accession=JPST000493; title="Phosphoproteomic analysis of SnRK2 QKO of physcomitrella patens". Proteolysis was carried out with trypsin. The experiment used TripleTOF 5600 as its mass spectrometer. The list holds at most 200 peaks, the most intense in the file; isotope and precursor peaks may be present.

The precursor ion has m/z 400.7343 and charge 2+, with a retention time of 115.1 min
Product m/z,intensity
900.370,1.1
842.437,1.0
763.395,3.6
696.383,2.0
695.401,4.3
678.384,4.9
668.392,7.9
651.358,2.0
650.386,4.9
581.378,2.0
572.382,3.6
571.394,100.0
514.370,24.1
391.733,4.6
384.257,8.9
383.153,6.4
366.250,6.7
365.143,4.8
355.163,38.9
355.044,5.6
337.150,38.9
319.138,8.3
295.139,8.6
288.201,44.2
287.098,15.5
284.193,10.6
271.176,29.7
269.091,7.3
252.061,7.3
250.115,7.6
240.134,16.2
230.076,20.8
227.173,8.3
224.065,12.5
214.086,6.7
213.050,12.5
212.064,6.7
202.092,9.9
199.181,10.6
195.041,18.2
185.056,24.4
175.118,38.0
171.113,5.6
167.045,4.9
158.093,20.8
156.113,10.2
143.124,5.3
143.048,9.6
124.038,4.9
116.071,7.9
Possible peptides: {"NDGIILR": "45%", "NDGILLR": "45%"}
These differ only by I and L, which have the same mass.
Precursor neutral mass: 799.454 Da
Interpreted peaks, taking the likeliest candidate: y1-17 = 158.093 | internal GI = 171.113 | y1 = 175.118 | internal II-28 = 199.181 | b2-18 = 212.064 | b2-17 = 213.050 | internal II = 227.173 | b2 = 230.076 | y2-17 = 271.176 | b3 = 287.098 | y2 = 288.201 | b4-17 = 383.153 | y3-17 = 384.257 | precursor-18^2+ = 391.733 | y4 = 514.370 | y5 = 571.394